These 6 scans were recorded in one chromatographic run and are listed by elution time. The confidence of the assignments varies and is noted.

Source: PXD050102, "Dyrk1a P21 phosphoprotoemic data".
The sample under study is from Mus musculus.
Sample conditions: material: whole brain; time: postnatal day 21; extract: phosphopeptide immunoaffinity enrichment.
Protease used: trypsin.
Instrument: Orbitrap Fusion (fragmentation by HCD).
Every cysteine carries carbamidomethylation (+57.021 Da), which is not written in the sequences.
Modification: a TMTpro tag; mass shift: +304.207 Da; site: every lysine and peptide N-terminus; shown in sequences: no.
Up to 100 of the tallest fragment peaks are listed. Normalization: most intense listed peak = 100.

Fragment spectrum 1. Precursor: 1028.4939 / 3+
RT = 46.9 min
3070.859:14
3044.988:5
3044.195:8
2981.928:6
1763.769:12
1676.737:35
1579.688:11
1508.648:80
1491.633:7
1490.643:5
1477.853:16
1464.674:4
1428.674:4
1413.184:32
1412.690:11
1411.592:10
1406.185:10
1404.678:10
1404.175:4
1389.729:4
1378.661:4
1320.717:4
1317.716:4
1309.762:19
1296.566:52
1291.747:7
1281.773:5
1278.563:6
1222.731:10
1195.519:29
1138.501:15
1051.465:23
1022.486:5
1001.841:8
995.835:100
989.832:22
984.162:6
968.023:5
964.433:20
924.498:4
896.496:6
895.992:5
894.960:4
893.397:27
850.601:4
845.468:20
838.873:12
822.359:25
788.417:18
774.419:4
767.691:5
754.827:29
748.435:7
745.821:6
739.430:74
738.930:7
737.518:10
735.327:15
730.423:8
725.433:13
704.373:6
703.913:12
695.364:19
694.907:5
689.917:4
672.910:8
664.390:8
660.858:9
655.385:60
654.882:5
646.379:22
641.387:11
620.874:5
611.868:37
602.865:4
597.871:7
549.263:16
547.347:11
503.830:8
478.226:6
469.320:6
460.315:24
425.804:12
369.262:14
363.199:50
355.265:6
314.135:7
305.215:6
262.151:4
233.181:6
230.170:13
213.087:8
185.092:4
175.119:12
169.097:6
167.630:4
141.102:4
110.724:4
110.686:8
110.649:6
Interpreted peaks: int(PA-CO) at 141.102; int(PA) at 169.097; y1 at 175.119; int(SP) at 185.092; int(PD) at 213.087; y2 at 262.151; tag ion at 305.215; int(ESP) at 314.135; y3 at 363.199; b1++ at 369.262; b2++ at 425.804; b3-H3PO4++ at 460.315; y4 at 478.226; b4-H3PO4++ at 503.830; b5-H3PO4++ at 547.347; y5 at 549.263; b6-H3PO4++ at 611.868; b7-H3PO4++ at 655.385; b6++ at 660.858; b7-H2O++ at 695.364; b8-H3PO4++ at 703.913; b7++ at 704.373; y7 at 735.327; b1 at 737.518; b9-H3PO4++ at 739.430; y16-H2O++ at 745.821; y16++ at 754.827; b9++ at 788.417; y8 at 822.359; y18++ at 838.873; b11-H3PO4++ at 845.468; b2 at 850.601; y9 at 893.397; b12-H3PO4++ at 895.992; b12-H3PO4++ isotope at 896.496; b13-H3PO4++ at 924.498; y10 at 964.433; b14-H3PO4++ at 968.023; precursor-H3PO4+++ at 995.835; precursor-H2O+++ at 1022.486; y11 at 1051.465; y12 at 1138.501; y13 at 1195.519; b6-H3PO4 at 1222.731; y14-H2O at 1278.563; y14 at 1296.566; b7-H3PO4 at 1309.762; b6 at 1320.717; b7-H2O at 1389.729; b24-H3PO4++ at 1406.185; y15 at 1411.592; b9-H3PO4 at 1477.853; y16-H2O at 1490.643; y16-NH3 at 1491.633; y16 at 1508.648; y17 at 1579.688; y18 at 1676.737; y19 at 1763.769
Assignment: KLS[Phospho]SSESPAPDTGSSAASGEADTSR, probability 0.65; or KLSS[Phospho]SESPAPDTGSSAASGEADTSR, probability 0.35
From protein: Kinesin-like protein KIF21A (Kif21a, Q9QXL2)

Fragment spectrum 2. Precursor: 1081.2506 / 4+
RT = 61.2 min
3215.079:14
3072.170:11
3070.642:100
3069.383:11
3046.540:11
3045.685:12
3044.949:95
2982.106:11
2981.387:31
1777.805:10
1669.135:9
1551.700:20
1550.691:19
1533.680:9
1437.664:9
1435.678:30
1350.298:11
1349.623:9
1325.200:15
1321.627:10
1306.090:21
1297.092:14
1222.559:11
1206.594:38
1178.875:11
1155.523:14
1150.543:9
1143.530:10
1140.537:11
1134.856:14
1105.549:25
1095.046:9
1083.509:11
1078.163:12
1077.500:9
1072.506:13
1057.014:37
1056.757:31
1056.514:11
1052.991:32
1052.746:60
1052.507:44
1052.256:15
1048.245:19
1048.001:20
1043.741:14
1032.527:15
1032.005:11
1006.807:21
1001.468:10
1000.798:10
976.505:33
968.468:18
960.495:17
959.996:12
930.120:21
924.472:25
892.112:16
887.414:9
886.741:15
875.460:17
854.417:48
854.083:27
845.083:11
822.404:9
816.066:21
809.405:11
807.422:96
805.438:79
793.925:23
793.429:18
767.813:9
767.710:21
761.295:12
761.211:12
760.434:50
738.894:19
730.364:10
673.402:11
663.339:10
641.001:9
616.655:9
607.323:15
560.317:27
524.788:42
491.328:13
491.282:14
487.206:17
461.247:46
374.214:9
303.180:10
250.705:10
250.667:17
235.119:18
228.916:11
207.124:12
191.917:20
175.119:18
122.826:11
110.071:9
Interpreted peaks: imm H at 110.071; y1 at 175.119; y2 at 303.180; y3 at 374.214; y4 at 461.247; b8++ at 524.788; y5 at 560.317; b15+++ at 616.655; y6 at 673.402; b12++ at 738.894; y7 at 760.434; b6 at 805.438; b13++ at 807.422; y8 at 875.460; b23+++ at 886.741; b15++ at 924.472; b16++ at 959.996; b16++ isotope at 960.495; y9 at 976.505; b26+++ at 1000.798; precursor-H3PO4++++ at 1056.514; precursor-H3PO4++++ isotope at 1056.757; precursor-H3PO4++++ 2nd isotope at 1057.014; b20-H3PO4++ at 1095.046; y10 at 1105.549; y11 at 1206.594; y12 at 1321.627; y13 at 1435.678; y14-NH3 at 1533.680; y14 at 1550.691; y14 isotope at 1551.700; y16 at 1777.805
Assignment: TGGIGDSRPPSFHPHASGGS[Phospho]QENLDNDTETDSLVSAQR at M+1, probability 0.50; or TGGIGDSRPPSFHPHAS[Phospho]GGSQENLDNDTETDSLVSAQR at M+1, probability 0.45
From protein: Segment polarity protein dishevelled homolog DVL-3 (Dvl3, Q61062)

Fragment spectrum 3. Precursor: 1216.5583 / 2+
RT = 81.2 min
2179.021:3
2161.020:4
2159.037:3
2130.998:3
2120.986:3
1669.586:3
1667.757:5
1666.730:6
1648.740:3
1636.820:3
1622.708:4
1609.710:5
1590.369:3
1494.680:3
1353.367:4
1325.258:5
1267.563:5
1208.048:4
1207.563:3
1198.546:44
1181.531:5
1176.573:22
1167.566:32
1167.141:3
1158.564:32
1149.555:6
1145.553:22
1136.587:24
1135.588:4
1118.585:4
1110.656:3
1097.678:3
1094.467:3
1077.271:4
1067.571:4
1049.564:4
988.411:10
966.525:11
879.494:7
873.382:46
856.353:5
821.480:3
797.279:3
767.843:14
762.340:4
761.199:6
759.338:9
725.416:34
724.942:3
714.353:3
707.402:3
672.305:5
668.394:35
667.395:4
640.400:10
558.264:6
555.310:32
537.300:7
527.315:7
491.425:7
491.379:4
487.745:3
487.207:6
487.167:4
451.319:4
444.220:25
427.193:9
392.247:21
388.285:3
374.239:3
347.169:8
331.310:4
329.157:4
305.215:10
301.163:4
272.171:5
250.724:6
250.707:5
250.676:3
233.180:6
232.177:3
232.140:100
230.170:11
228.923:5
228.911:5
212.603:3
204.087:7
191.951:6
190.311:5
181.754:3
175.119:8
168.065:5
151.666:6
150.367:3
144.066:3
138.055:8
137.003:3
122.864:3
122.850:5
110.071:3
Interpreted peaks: y1 at 175.119; y2 at 232.140; tag ion at 305.215; y3-H2O at 329.157; y3 at 347.169; b1 at 392.247; y4-NH3 at 427.193; y4 at 444.220; a2 at 527.315; b2-H2O at 537.300; b2 at 555.310; y5 at 558.264; a3 at 640.400; b3 at 668.394; y6 at 672.305; b4-H2O at 707.402; b4 at 725.416; y7 at 759.338; y8-NH3 at 856.353; y8 at 873.382; b6 at 879.494; b7 at 966.525; y9 at 988.411; b8-H2O at 1049.564; b8 at 1067.571; b9-H3PO4 at 1136.587; precursor-H3PO4++ at 1167.566; y11 at 1198.546; precursor-NH3++ at 1208.048; y12-H3PO4 at 1267.563; y16-H3PO4 at 1609.710; y17-H3PO4 at 1666.730
Assignment: SYLGPGSTS[Phospho]PLDNSNNPN[Deamidated]GR, probability 0.90
Explained intensity: 60% | Bonds covered: 17 of 19 | From protein: Sodium-dependent neutral amino acid transporter SLC6A17 (Slc6a17, Q8BJI1)

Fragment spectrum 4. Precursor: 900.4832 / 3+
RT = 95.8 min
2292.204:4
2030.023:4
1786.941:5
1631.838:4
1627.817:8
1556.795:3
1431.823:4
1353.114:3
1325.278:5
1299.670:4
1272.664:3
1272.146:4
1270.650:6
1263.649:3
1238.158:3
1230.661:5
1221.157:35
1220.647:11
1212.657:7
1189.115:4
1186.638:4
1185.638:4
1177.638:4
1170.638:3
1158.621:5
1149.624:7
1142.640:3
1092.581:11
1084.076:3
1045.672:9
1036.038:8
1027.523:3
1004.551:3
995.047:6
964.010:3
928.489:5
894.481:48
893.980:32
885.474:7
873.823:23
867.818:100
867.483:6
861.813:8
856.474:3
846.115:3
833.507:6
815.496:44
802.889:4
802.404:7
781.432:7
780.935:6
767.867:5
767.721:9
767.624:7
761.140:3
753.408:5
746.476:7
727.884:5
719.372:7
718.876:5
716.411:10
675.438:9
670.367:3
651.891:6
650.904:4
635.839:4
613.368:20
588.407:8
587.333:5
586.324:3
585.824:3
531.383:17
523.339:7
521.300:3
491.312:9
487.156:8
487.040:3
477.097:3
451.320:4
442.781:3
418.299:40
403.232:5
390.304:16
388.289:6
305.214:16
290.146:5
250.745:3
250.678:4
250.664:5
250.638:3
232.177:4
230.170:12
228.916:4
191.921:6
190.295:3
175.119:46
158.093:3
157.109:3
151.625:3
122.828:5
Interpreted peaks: y1-H2O at 157.109; y1-NH3 at 158.093; y1 at 175.119; y2 at 290.146; tag ion at 305.214; a1 at 390.304; y3 at 403.232; b1 at 418.299; y6++ at 523.339; b2 at 531.383; b3 at 588.407; y5 at 613.368; y8++ at 651.891; b4 at 675.438; y9++ at 716.411; b5 at 746.476; y10++ at 780.935; y10++ isotope at 781.432; b6-H3PO4 at 815.496; precursor-H3PO4+++ at 867.818; y12-NH3++ at 885.474; y12++ at 893.980; precursor-H2O+++ at 894.481; y13-H3PO4++ at 928.489; y14-H3PO4++ at 964.010; b13-H3PO4++ at 995.047; y16-H3PO4++ at 1036.038; y6 at 1045.672; y17-H3PO4++ at 1092.581; b9-H3PO4 at 1170.638; b10-H3PO4 at 1299.670; y9 at 1431.823; b12-H3PO4 at 1556.795; y12 at 1786.941
Assignment: ILGSAS[Phospho]PEEEQEKPILDR, probability 0.99
Explained intensity: 59% | Bonds covered: 14 of 17 | From protein: SUZ RNA-binding domain-containing (Szrd1, Q6NXN1)

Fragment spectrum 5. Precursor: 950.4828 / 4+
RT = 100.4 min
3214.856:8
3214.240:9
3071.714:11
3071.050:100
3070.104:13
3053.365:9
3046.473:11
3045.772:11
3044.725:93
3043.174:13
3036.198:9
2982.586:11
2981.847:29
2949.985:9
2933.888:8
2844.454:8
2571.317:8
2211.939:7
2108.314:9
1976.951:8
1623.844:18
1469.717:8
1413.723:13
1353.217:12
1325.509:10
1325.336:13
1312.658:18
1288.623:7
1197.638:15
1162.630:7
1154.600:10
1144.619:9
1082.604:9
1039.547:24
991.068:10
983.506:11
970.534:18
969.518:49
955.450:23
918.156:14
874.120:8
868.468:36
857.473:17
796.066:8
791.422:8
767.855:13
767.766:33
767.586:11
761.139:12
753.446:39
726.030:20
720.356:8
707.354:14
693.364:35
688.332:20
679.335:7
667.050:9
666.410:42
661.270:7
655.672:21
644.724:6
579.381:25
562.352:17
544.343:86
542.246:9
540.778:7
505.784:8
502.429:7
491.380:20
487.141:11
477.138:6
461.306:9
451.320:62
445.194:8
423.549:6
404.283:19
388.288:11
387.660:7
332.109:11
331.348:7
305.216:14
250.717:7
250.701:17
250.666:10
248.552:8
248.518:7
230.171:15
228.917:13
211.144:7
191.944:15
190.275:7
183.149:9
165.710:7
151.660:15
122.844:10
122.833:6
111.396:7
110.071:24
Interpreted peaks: imm H at 110.071; int(LP-CO) at 183.149; int(LP) at 211.144; tag ion at 305.216; int(TN[Deamidated]D) at 332.109; b1 at 404.283; int(ITN[Deamidated]D) at 445.194; y1 at 451.320; b2 at 461.306; int(PITN[Deamidated]D) at 542.246; b3-H2O at 544.343; b3 at 562.352; y2 at 579.381; y3 at 666.410; b12+++ at 688.332; y10++ at 707.354; b13+++ at 726.030; y4 at 753.446; b15+++ at 796.066; b6-H3PO4 at 857.473; y5 at 868.468; b6 at 955.450; y6 at 969.518; b13-H3PO4++ at 1039.547; y7 at 1082.604; b15-H3PO4++ at 1144.619; y8 at 1197.638; y9 at 1312.658; y10 at 1413.723; y12 at 1623.844; y19 at 2844.454; b21 at 3046.473
Assignment: VGTPT[Phospho]DIHS[Phospho]EKELPITN[Deamidated]DITDSSQK, probability 0.85; or other, probability 0.15
Explained intensity: 44% | Bonds covered: 16 of 24 | From protein: Ankyrin-2 (Ank2, Q8C8R3)

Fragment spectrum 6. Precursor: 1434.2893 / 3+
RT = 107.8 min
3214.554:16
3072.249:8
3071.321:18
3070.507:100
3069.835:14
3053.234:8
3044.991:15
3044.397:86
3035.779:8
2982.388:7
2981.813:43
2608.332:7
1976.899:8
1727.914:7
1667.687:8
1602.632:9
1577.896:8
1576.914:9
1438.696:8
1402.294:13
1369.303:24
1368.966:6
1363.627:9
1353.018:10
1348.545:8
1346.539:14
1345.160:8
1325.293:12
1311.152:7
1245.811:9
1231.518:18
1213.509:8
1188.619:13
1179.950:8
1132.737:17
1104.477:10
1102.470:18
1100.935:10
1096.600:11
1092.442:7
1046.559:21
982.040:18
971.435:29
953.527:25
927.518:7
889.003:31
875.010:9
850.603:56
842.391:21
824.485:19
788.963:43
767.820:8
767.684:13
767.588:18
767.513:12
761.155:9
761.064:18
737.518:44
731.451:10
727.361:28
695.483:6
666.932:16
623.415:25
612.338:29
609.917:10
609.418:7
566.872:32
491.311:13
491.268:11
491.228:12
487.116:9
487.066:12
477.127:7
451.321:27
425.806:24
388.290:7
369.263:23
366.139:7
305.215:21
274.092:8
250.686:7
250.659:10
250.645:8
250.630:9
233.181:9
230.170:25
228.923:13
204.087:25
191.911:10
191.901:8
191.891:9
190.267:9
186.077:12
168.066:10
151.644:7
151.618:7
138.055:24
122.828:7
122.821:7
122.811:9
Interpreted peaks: tag ion at 305.215; b1++ at 369.263; b2++ at 425.806; y1 at 451.321; b5++ at 566.872; b6++ at 623.415; b7++ at 666.932; b8++ at 731.451; b1 at 737.518; b9++ at 788.963; b10++ at 824.485; b2 at 850.603; b11++ at 889.003; b12++ at 953.527; b13++ at 982.040; b14++ at 1046.559; b5 at 1132.737; y7-NH3 at 1213.509; b6 at 1245.811; b9 at 1576.914
Assignment: KLPANISEDAEEGEVS[Phospho]DEDS[Phospho]ADEMEDDCK at M+1, probability 0.90
Explained intensity: 30% | Bonds covered: 13 of 28 | From protein: 1-phosphatidylinositol 4,5-bisphosphate phosphodiesterase eta-2 (Plch2, A2AP18)